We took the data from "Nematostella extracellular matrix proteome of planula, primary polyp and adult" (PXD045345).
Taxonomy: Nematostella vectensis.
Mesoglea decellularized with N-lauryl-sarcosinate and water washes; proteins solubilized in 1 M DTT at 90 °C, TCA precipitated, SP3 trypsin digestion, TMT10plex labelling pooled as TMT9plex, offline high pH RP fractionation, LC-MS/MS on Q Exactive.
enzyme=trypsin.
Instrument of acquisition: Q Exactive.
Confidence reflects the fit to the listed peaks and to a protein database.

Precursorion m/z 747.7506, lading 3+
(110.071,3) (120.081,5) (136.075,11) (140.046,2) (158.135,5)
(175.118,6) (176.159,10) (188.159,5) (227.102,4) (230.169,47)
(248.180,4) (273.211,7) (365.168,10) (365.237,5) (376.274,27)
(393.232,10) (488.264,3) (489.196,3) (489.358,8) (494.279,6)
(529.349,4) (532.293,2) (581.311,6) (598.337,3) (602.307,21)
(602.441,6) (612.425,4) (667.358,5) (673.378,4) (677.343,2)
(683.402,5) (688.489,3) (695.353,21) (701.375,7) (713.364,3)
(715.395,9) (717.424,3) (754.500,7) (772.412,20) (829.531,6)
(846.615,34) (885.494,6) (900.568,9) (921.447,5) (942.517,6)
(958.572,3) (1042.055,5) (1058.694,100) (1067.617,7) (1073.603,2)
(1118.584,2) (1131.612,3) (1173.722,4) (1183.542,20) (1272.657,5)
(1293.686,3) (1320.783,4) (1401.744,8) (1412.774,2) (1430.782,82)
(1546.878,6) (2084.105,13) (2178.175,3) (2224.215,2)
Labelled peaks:
376.27  y(1)
489.36  y(2)
846.62  y(3)
1058.69  y(5)
1173.72  y(6)
1320.78  y(7)
1546.88  y(9)
393.23  b(1)
494.28  b(2)
581.31  b(3)
695.35  b(4)
921.45  b(6)
1183.54  b(8)
677.34  b(4)-H2O
365.24  a(1)
667.36  a(4)
227.10  int PE
489.20  int PEFD
120.08  imm F
136.08  imm Y
230.17  tag ion
Hits:
1) [+229.1629]-YTSNPEFDPDK[+229.1629]IK[+229.1629]	very strong, 99%
Modifications: a TMT 6/10/11-plex tag on the N-terminus, a TMT 6/10/11-plex tag on K11 and a TMT 6/10/11-plex tag on K13
Calculated mass: 2240.2297 Da
Intensity explained: 51%
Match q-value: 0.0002
Order not shown by the fragments: P5-E6, P9-D10